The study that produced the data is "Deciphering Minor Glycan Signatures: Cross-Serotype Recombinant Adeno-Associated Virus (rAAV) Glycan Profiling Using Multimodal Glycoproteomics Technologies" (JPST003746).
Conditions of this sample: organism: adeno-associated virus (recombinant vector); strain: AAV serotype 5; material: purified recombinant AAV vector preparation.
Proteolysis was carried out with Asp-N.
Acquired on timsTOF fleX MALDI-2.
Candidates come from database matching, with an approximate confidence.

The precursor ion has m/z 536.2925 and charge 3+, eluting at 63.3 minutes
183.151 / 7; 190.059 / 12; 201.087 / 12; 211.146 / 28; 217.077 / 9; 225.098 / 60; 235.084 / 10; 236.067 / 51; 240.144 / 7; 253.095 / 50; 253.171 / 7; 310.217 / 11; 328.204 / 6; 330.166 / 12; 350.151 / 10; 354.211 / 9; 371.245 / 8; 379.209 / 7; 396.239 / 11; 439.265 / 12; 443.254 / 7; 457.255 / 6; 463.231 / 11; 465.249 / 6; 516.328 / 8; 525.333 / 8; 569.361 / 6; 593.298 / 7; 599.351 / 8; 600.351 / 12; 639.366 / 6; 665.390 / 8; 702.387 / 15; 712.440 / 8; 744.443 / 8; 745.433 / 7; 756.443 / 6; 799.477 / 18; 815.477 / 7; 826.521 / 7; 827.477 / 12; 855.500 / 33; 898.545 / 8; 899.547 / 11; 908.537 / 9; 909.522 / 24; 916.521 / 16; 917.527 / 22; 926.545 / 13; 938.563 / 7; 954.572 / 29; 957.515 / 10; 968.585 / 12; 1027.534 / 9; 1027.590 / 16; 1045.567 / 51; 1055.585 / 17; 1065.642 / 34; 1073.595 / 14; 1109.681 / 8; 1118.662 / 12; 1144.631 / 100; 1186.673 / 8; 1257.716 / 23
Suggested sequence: DHPIVETLRQKAEA
Estimated confidence: 0.99
PTMs: none | Chemical formula: C69H115N21O23 | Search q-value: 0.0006 | Stretches of unproven order: D1-H2, R9-A14
Ion assignments:
183.151 / 7 ?; 190.059 / 12 ?; 201.087 / 12 y2-H2O+; 211.146 / 28 ?; 217.077 / 9 ?; 225.098 / 60 a2+; 235.084 / 10 b2-H2O+; 236.067 / 51 ?; 240.144 / 7 ?; 253.095 / 50 b2+; 253.171 / 7 ?; 310.217 / 11 ?; 328.204 / 6 ?; 330.166 / 12 int. VET; 350.151 / 10 b3+; 354.211 / 9 ?; 371.245 / 8 ?; 379.209 / 7 ?; 396.239 / 11 ?; 439.265 / 12 ?; 443.254 / 7 int. IVET; 457.255 / 6 ?; 463.231 / 11 b4+; 465.249 / 6 ?; 516.328 / 8 ?; 525.333 / 8 ?; 569.361 / 6 ?; 593.298 / 7 ?; 599.351 / 8 ?; 600.351 / 12 ?; 639.366 / 6 ?; 665.390 / 8 ?; 702.387 / 15 y6+; 712.440 / 8 ?; 744.443 / 8 ?; 745.433 / 7 ?; 756.443 / 6 ?; 799.477 / 18 ?; 815.477 / 7 y7+; 826.521 / 7 ?; 827.477 / 12 ?; 855.500 / 33 ?; 898.545 / 8 ?; 899.547 / 11 ?; 908.537 / 9 ?; 909.522 / 24 ?; 916.521 / 16 y8+; 917.527 / 22 ?; 926.545 / 13 ?; 938.563 / 7 ?; 954.572 / 29 ?; 957.515 / 10 ?; 968.585 / 12 ?; 1027.534 / 9 ?; 1027.590 / 16 ?; 1045.567 / 51 y9+; 1055.585 / 17 ?; 1065.642 / 34 ?; 1073.595 / 14 ?; 1109.681 / 8 ?; 1118.662 / 12 ?; 1144.631 / 100 y10+; 1186.673 / 8 ?; 1257.716 / 23 y11+